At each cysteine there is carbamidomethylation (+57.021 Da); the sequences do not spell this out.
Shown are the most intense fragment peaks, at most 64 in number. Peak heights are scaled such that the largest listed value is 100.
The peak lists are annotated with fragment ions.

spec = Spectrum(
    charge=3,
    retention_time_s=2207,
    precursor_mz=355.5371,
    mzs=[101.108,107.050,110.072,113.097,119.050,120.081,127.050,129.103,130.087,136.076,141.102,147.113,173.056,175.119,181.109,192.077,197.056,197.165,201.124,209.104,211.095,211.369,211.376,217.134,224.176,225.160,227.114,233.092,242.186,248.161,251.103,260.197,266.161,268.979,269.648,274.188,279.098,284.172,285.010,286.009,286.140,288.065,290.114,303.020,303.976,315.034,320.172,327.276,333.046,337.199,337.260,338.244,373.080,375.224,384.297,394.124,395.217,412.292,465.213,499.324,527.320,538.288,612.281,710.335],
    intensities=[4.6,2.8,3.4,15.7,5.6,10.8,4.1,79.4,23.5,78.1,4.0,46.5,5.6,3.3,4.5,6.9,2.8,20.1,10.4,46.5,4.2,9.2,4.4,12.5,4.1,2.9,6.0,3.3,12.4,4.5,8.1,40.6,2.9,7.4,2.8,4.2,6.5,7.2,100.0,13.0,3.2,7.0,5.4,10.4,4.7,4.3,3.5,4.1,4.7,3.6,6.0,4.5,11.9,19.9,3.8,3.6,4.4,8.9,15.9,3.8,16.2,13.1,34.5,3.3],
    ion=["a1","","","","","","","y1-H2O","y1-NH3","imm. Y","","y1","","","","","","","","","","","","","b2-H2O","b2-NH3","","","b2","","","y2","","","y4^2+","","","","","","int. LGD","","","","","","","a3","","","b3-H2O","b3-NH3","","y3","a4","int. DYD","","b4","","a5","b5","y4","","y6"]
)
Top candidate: KILGDYDIK
Estimated confidence: very high, 99%
Theoretical neutral mass: 1063.5914 Da; Mass error: -1.8 ppm; Intensity explained: 46%; Protein: Synapsin-2 (Syn2, Q64332); Taxon: Mus musculus; Precursor neutral mass: 1063.589 Da

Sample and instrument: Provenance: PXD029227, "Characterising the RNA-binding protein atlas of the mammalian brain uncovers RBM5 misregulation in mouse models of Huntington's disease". organism=Mus musculus. Recorded for this sample: material: brain hemisphere dissociated cells; genotype: wild type (R6/2 littermate); treatment: UV cross-linked (254 nm); extract: oligo(dT) pull-down of RNA-bound peptides; method: Q Exactive HF, C18 nanoLC, DDA. The digest was prepared with trypsin. Fragmented by HCD.